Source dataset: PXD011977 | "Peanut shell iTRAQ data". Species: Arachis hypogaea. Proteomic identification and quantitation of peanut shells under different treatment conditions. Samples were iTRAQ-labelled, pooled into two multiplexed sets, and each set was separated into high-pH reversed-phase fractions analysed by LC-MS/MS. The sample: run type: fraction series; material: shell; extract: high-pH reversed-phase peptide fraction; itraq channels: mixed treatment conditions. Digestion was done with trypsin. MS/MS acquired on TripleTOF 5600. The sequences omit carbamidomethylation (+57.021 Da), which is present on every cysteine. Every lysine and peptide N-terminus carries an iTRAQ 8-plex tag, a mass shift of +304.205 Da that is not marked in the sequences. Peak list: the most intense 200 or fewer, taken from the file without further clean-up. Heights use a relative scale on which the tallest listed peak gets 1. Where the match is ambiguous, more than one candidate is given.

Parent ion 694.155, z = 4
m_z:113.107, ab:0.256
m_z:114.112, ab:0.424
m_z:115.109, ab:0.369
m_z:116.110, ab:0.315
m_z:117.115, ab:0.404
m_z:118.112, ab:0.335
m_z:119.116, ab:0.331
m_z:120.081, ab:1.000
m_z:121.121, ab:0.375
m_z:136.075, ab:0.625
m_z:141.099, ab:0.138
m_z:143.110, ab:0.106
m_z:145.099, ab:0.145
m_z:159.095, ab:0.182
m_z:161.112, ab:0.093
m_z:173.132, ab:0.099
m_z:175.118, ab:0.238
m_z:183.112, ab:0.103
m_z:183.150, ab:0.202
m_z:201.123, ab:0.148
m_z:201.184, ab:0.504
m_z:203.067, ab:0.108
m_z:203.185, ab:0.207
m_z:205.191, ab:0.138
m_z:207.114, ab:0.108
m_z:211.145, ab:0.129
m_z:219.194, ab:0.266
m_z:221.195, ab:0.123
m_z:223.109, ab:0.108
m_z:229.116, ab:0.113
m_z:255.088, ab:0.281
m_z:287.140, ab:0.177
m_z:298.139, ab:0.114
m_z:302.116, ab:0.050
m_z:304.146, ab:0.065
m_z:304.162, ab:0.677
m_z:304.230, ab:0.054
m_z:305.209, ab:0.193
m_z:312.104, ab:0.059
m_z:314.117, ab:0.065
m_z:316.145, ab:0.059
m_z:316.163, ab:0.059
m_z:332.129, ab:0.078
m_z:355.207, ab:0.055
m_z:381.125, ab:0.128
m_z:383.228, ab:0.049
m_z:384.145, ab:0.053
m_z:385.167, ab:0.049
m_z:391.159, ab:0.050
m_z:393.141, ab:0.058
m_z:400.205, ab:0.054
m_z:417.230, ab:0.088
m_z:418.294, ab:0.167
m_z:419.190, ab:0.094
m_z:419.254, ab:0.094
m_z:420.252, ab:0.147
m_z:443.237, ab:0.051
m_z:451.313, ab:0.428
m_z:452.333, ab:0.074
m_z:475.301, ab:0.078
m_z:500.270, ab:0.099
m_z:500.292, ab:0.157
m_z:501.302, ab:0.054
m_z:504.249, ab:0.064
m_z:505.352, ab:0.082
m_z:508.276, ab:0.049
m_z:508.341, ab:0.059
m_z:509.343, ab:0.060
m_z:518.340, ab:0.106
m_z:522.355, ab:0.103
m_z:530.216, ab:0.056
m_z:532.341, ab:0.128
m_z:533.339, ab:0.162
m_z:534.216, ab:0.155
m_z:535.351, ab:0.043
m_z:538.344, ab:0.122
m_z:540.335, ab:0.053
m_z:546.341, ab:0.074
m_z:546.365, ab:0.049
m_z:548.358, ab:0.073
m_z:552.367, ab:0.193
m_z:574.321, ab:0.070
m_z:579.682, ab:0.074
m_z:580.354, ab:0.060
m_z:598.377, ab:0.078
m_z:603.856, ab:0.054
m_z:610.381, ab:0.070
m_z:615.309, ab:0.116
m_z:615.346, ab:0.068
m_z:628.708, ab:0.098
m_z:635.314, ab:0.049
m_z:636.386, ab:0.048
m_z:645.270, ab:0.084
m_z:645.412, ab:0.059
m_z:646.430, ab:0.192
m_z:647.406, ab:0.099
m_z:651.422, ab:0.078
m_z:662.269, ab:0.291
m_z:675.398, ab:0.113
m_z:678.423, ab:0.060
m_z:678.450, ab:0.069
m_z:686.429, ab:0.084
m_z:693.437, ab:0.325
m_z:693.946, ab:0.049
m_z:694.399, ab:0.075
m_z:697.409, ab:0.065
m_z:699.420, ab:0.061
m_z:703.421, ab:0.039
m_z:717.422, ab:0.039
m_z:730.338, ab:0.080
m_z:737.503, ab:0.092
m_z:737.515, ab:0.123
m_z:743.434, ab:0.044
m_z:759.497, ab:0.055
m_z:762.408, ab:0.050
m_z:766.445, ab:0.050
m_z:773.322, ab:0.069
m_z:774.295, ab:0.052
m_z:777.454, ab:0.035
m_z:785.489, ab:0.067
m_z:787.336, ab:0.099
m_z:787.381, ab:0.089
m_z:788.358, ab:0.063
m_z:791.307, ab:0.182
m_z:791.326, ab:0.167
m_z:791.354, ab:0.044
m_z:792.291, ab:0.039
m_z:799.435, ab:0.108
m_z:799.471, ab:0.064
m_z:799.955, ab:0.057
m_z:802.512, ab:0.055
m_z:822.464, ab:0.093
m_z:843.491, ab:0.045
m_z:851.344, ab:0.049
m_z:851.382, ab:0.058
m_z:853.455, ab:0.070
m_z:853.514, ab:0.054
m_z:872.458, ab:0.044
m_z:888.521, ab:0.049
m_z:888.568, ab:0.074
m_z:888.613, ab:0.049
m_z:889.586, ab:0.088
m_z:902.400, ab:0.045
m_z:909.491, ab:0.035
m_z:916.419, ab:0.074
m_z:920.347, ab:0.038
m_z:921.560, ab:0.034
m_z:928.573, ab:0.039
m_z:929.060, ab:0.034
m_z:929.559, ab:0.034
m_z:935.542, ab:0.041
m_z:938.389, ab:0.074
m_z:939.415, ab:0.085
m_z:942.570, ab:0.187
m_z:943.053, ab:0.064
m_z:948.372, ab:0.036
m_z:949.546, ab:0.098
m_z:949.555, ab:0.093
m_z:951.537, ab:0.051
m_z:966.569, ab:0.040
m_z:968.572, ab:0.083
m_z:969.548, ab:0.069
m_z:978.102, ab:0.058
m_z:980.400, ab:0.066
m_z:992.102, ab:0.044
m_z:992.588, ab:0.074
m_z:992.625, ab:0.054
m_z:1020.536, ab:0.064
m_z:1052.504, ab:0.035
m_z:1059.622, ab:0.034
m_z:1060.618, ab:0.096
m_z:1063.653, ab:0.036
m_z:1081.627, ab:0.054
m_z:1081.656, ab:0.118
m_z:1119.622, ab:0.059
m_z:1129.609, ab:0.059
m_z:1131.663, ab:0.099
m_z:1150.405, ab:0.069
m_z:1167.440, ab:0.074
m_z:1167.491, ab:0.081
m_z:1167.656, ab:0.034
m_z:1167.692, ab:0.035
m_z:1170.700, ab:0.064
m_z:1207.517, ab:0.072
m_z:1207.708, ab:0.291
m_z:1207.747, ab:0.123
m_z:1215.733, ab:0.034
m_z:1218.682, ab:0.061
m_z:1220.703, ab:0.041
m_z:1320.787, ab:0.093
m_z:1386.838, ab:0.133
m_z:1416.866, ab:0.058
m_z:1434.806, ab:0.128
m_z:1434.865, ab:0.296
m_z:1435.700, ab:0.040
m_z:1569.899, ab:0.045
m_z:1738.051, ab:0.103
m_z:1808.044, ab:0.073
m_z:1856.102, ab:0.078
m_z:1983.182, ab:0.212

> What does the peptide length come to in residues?
Peptide length = 18 residues.

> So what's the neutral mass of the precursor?
It is 2772.591 Da, since (m/z − 1.00728) × 4 gives that value.

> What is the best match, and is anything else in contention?
KAGGLGDLNYPLISDVTK (99%)

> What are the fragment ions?
* 451.313 = y_1
* 552.367 = y_2
* 651.422 = y_3
* 766.445 = y_4
* 966.569 = y_6
* 540.335 = y_7²⁺
* 737.515 = b_1
* 518.340 = b_5²⁺
* 1207.708 = b_7
* 1320.787 = b_8
* 1434.865 = b_9
* 799.471 = b_10²⁺
* 1808.044 = b_12
* 949.546 = y_6-NH3
* 580.354 = y_8-NH3²⁺
* 509.343 = b_5-H2O²⁺
* 538.344 = b_6-NH3²⁺
* 136.075 = immonium Y
* 305.209 = whole tag
* 113.107 = reporter ion
* 114.112 = reporter ion
* 115.109 = reporter ion
* 116.110 = reporter ion
* 117.115 = reporter ion
* 118.112 = reporter ion
* 119.116 = reporter ion
* 121.121 = reporter ion

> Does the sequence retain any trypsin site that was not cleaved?
n = 1; after K1.

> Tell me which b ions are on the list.
b1, b5, b7, b8, b9, b10 and b12.

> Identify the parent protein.
thioredoxin-dependent peroxiredoxin (Ahy_A02g005667, A0A445E7Y2), residues 162 to 179.